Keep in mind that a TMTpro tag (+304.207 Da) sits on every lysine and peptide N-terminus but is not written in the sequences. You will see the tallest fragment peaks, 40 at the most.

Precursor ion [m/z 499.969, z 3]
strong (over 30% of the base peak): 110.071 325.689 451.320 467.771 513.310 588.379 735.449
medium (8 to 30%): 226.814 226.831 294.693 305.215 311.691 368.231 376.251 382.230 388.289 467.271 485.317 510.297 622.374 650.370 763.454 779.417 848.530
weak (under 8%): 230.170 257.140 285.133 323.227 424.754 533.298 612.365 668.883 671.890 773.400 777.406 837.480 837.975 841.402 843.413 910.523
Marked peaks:
| m/z | ion |
|---|---|
| 451.320 | y1 +K |
| 588.379 | y2 +H |
| 294.693 | y2^2 |
| 735.449 | y3 +F |
| 368.231 | y3^2 |
| 848.530 | y4 +L |
| 376.251 | b1 +A |
| 513.310 | b2 +H |
| 650.370 | b3 +H |
| 325.689 | b3^2 |
| 763.454 | b4 +L |
| 382.230 | b4^2 |
| 910.523 | b5 +F |
| 485.317 | a2 |
| 622.374 | a3 |
| 257.140 | FH-CO internal |
| 285.133 | FH internal |
| 110.071 | immonium H |
| 305.215 | tag ion |
ID: AHHLFHK (high)
PTMs: only the fixed ones
Elemental formula: C58[13C]14H110N16[15N]4O14
Bonds covered: 6 of 6
Stretches of unproven order: none

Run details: The peptides result from digestion with trypsin. The mass spectrometer used for acquisition was Orbitrap Fusion Lumos.